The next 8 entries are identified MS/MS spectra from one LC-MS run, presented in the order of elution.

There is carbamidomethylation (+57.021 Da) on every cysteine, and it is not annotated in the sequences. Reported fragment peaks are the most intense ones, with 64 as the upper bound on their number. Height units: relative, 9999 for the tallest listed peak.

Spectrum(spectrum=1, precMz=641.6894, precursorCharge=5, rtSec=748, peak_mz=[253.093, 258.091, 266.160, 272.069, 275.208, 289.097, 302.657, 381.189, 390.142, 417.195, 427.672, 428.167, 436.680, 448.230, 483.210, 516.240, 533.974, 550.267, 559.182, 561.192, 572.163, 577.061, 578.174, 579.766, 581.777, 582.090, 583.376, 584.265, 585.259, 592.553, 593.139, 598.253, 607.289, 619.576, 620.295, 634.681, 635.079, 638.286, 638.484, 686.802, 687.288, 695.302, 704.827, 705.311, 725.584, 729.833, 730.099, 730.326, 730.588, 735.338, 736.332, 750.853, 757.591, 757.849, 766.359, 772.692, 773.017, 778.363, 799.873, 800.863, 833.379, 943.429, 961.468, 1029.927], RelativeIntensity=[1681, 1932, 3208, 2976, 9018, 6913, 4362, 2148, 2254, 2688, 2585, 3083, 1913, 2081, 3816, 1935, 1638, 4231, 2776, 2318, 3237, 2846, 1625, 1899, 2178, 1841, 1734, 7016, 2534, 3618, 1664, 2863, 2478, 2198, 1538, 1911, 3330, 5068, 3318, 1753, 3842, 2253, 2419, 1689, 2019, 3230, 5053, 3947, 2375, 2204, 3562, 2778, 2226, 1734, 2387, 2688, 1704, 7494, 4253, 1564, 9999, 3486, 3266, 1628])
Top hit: CQTGCHKPGVGHGTEPCKHDKPADCDKK
Confidence: 90%
Precursor mass error: -0.4 ppm; Bond coverage: 11 of 27; Protein: Expressed conserved protein (EmuJ_000108800, A0A087VYA2); Species: Echinococcus multilocularis; Neutral mass: 3203.411 Da
Peak labels:
275.208  y2
550.267  y4
736.332  y6
833.379  y7
417.195  y7++
961.468  y8
607.289  y10++
799.873  y13++
943.429  y16++
778.363  y21+++
289.097  b2
390.142  b3
436.680  b7++
272.069  b2-NH3
427.672  b7-H2O++
428.167  b7-NH3++
730.326  b14-H2O++
638.286  p-NH3^5
253.093  internal-HD
258.091  internal-PC
266.160  internal-HK
381.189  internal-KHD
448.230  internal-PGVGH
483.210  internal-GCHK
559.182  internal-PADCD
638.484  p-NH3^5 isotope

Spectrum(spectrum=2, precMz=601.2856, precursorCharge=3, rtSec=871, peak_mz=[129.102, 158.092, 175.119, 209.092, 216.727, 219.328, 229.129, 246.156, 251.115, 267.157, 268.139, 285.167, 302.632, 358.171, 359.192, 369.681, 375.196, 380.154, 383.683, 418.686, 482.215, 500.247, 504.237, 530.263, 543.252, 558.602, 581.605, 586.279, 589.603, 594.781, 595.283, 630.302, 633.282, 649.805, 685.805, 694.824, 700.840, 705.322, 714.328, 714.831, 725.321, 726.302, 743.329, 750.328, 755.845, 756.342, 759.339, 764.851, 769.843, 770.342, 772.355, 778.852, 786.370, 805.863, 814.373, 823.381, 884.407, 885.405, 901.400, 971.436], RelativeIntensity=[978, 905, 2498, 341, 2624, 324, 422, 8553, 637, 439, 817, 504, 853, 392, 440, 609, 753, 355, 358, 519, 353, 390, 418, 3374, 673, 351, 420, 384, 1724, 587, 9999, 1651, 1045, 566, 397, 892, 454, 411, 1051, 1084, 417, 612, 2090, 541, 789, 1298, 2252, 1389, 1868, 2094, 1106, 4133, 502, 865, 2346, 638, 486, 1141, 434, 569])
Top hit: QREEAEAAQREEEAR
Confidence: 99%
Precursor mass error: -0.1 ppm; Bond coverage: 13 of 14; Protein: FAS associated factor 1 (EmuJ_000173800, A0A087W0D8); Species: Echinococcus multilocularis; Neutral mass: 1800.835 Da
Peak labels:
175.119  y1
246.156  y2
375.196  y3
504.237  y4
633.282  y5
530.263  y9++
594.781  y10++
630.302  y11++
694.824  y12++
759.339  y13++
558.602  y14+++
285.167  b2
543.252  b4
743.329  b6
814.373  b7
885.405  b8
649.805  b11++
714.328  b12++
778.852  b13++
158.092  y1-NH3
229.129  y2-NH3
358.171  y3-NH3
772.355  y6-NH3
267.157  b2-H2O
268.139  b2-NH3
725.321  b6-H2O
726.302  b6-NH3
705.322  b12-H2O++
769.843  b13-H2O++
770.342  b13-NH3++
805.863  b14-NH3++
786.370  a7
595.283  p-H2O+++
714.831  b12++ isotope

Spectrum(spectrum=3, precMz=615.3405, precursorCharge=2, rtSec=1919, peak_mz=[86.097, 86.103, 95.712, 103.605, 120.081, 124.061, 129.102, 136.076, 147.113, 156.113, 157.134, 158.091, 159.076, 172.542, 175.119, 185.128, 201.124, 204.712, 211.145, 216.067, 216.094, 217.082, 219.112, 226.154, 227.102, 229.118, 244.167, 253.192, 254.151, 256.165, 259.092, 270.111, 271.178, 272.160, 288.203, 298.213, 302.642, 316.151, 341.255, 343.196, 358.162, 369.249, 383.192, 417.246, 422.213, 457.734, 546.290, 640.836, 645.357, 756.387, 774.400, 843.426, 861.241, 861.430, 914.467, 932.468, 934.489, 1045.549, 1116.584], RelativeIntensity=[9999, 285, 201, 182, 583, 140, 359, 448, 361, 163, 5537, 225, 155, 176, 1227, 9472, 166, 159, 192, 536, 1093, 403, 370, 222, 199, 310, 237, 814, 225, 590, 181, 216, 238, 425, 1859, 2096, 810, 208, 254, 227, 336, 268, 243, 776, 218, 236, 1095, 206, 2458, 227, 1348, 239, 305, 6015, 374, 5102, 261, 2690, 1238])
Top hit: IALASEVEEIR
Confidence: 99%
Precursor mass error: +0.1 ppm; Bond coverage: 10 of 10; Protein: Paramyosin (EmuJ_000763300, A0A068YCY6); Species: Echinococcus multilocularis; Neutral mass: 1228.666 Da
Peak labels:
175.119  y1
288.203  y2
417.246  y3
546.290  y4
645.357  y5
774.400  y6
861.430  y7
932.468  y8
1045.549  y9
1116.584  y10
185.128  b2
298.213  b3
369.249  b4
158.091  y1-NH3
271.178  y2-NH3
756.387  y6-H2O
843.426  y7-H2O
422.213  y7-H2O++
457.734  y8-H2O++
157.134  a2
341.255  a4
159.076  internal-AS
201.124  internal-EV-CO
217.082  internal-SE
229.118  internal-EV
254.151  internal-LAS-H2O
256.165  internal-ALA
259.092  internal-EE
272.160  internal-LAS
316.151  internal-SEV
343.196  internal-ALAS
358.162  internal-EVE
86.097  imm. L/I

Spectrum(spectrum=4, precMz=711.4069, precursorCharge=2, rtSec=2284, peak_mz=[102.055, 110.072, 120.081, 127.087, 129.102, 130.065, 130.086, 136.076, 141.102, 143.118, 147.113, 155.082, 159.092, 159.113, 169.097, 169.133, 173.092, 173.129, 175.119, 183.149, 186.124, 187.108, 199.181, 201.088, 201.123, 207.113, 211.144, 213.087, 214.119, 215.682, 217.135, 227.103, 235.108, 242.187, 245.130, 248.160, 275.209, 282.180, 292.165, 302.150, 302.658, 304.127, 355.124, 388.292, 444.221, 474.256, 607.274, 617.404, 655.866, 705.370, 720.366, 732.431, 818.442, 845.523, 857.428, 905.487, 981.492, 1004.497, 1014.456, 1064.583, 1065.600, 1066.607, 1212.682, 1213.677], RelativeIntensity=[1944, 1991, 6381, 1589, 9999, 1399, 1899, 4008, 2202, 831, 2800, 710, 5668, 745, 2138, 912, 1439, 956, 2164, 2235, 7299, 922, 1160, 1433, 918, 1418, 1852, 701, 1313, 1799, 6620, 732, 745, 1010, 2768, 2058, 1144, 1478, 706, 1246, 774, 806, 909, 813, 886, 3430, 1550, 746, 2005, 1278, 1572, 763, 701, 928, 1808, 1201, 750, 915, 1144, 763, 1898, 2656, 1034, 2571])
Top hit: IPFGYLDLDLKK
Confidence: 90%
Precursor mass error: +1.9 ppm; Bond coverage: 4 of 11; Protein: thioredoxin-disulfide reductase (NADPH) (EmuJ_000222300, A0A087W1F1); Species: Echinococcus multilocularis; Neutral mass: 1420.799 Da
Peak labels:
147.113  y1
275.209  y2
388.292  y3
211.144  b2
129.102  y1-H2O
130.086  y1-NH3
183.149  a2
120.081  imm. F
136.076  imm. Y

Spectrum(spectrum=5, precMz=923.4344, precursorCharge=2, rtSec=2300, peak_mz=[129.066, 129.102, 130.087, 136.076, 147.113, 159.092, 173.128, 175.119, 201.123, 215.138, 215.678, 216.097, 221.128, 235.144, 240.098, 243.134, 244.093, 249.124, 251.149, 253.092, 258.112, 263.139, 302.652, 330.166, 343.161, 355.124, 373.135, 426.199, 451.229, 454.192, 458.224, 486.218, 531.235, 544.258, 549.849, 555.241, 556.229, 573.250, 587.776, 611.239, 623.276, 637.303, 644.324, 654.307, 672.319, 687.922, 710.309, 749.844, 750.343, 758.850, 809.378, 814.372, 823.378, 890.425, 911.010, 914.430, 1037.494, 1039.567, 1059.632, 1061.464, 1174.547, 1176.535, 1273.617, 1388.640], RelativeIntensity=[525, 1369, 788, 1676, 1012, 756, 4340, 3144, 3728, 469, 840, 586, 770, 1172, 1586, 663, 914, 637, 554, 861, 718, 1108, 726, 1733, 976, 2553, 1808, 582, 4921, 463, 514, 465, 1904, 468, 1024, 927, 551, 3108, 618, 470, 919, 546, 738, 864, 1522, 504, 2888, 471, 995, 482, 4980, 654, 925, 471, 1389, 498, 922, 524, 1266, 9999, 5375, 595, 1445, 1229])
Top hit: SLEQDVIHDVSGDFER
Confidence: 99%
Precursor mass error: +0.1 ppm; Bond coverage: 11 of 15; Protein: Annexin (EmuJ_000244000, A0A087W210); Species: Echinococcus multilocularis; Neutral mass: 1844.854 Da
Peak labels:
175.119  y1
451.229  y3
623.276  y5
710.309  y6
809.378  y7
1061.464  y9
531.235  y9++
1174.547  y10
587.776  y10++
1273.617  y11
1388.640  y12
758.850  y13++
823.378  y14++
201.123  b2
330.166  b3
458.224  b4
573.250  b5
672.319  b6
1037.494  b9
454.192  y8-NH3++
749.844  y13-H2O++
750.343  y13-NH3++
814.372  y14-H2O++
555.241  b5-H2O
556.229  b5-NH3
654.307  b6-H2O
173.128  a2
644.324  a6
914.430  p-H2O++
215.138  internal-LE-CO
216.097  internal-QD-CO
243.134  internal-LE
244.093  internal-QD
251.149  internal-IH
253.092  internal-HD
343.161  internal-QDV
355.124  internal-EQD-H2O
373.135  internal-EQD
486.218  internal-LEQD

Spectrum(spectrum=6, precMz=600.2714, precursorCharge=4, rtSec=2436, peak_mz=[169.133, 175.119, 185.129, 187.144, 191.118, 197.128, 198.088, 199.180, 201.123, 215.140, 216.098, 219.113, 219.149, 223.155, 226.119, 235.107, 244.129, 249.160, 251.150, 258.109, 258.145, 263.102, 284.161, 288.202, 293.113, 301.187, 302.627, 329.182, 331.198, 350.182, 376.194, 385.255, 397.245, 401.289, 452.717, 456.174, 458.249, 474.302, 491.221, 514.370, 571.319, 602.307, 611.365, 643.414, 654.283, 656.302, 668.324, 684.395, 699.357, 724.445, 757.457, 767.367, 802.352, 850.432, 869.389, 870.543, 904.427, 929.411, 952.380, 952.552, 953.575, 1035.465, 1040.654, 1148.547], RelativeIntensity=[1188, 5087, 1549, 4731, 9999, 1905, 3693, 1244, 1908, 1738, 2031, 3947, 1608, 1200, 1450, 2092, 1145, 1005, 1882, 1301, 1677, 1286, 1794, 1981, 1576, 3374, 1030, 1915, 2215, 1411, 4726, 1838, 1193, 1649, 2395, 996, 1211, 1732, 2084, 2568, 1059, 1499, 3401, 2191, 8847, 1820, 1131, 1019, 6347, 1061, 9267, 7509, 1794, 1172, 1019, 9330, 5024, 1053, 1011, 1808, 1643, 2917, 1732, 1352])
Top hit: FAADFDKYEYLMHLYDSNR
Confidence: 90%
Precursor mass error: -7.1 ppm; Bond coverage: 9 of 18; Protein: Malic enzyme (EmuJ_001145700, A0A068YNF1); Species: Echinococcus multilocularis; Neutral mass: 2397.056 Da
Peak labels:
175.119  y1
376.194  y3
491.221  y4
654.283  y5
767.367  y6
904.427  y7
452.717  y7++
1035.465  y8
1148.547  y9
219.113  b2
191.118  a2
258.109  internal-AAD
456.174  internal-YEY

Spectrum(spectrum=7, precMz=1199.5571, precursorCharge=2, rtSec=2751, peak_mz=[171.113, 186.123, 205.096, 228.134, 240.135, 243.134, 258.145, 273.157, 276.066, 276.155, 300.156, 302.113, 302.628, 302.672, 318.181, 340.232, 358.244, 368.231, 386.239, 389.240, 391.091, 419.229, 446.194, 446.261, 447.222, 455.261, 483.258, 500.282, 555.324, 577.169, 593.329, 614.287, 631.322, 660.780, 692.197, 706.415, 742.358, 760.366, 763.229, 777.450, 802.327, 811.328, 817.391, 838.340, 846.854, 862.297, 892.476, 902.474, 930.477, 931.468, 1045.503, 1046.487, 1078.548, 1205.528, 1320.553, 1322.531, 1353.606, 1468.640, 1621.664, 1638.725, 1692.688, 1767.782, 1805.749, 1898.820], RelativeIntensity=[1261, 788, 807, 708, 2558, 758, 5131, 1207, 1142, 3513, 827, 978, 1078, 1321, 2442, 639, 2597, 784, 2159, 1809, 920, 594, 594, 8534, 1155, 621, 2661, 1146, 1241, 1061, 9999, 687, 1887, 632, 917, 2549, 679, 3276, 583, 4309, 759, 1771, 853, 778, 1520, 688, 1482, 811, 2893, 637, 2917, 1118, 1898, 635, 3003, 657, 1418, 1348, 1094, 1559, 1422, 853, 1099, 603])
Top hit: KGSINMEGLDCDWDAIFGLEK
Confidence: 99%
Precursor mass error: +0.7 ppm; Bond coverage: 18 of 20; Neutral mass: 2397.100 Da
Peak labels:
276.155  y2
389.240  y3
446.261  y4
593.329  y5
706.415  y6
777.450  y7
892.476  y8
1078.548  y9
1353.606  y11
1468.640  y12
1638.725  y14
1767.782  y15
1898.820  y16
186.123  b2
273.157  b3
386.239  b4
500.282  b5
631.322  b6
760.366  b7
817.391  b8
930.477  b9
1045.503  b10
1205.528  b11
1320.553  b12
660.780  b12++
1621.664  b14
811.328  b14++
1692.688  b15
846.854  b15++
258.145  y2-H2O
368.231  b4-H2O
483.258  b5-NH3
614.287  b6-NH3
742.358  b7-H2O
802.327  b14-H2O++
838.340  b15-NH3++
358.244  a4
902.474  a9
171.113  internal-GL
205.096  internal-FG
228.134  internal-IN
243.134  internal-LE
276.066  internal-DC
300.156  internal-EGL
302.113  internal-DW
318.181  internal-IFG
391.091  internal-DCD
447.222  internal-DAIF
577.169  internal-DCDW

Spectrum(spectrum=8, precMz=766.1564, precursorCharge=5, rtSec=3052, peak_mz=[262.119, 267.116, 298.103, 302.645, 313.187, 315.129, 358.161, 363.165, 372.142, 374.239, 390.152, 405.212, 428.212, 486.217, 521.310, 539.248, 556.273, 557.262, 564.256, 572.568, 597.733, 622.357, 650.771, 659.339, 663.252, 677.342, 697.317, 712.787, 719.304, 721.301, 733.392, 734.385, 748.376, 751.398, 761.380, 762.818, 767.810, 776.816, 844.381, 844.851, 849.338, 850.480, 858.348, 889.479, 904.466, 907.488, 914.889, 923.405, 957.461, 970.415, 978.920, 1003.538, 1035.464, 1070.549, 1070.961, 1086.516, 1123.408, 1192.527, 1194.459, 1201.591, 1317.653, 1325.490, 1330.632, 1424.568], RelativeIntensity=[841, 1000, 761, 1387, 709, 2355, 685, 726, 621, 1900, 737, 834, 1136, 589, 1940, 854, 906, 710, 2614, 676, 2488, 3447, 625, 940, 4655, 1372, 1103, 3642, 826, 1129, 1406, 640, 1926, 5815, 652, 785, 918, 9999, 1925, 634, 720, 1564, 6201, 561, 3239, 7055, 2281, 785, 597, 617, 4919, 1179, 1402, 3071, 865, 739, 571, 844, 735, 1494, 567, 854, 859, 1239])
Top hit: DHHDMSREDAMVQYLQIAQDLEMYGVETFNIK
Confidence: 99%
Precursor mass error: +0.5 ppm; Bond coverage: 18 of 31; Protein: Antigen II/3 (elp, Q05768); Species: Echinococcus multilocularis; Neutral mass: 3825.746 Da
Peak labels:
374.239  y3
521.310  y4
622.357  y5
751.398  y6
907.488  y8
1070.549  y9
1201.591  y10
1330.632  y11
390.152  b3
1194.459  b10
597.733  b10++
1325.490  b11
663.252  b11++
1424.568  b12
712.787  b12++
776.816  b13++
858.348  b14++
572.568  b14+++
914.889  b15++
978.920  b16++
1035.464  b17++
1192.527  b20++
733.392  y6-H2O
889.479  y8-H2O
372.142  b3-H2O
767.810  b13-H2O++
849.338  b14-H2O++
970.415  b16-NH3++
262.119  internal-FN
313.187  internal-QIA
315.129  internal-AQD
358.161  internal-DLE
363.165  internal-TFN
405.212  internal-QYL
428.212  internal-IAQD
486.217  internal-QDLE

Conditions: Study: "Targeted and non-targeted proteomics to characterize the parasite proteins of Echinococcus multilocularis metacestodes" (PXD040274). Taxon: Echinococcus multilocularis. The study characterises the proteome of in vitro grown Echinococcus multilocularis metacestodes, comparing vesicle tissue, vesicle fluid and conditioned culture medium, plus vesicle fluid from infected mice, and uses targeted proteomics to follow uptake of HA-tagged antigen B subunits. The sample: material: metacestode vesicle tissue; method: nanoLC C18, Q Exactive, data-dependent label-free. Peptides were generated by digestion with trypsin. Tandem mass spectra were obtained by HCD.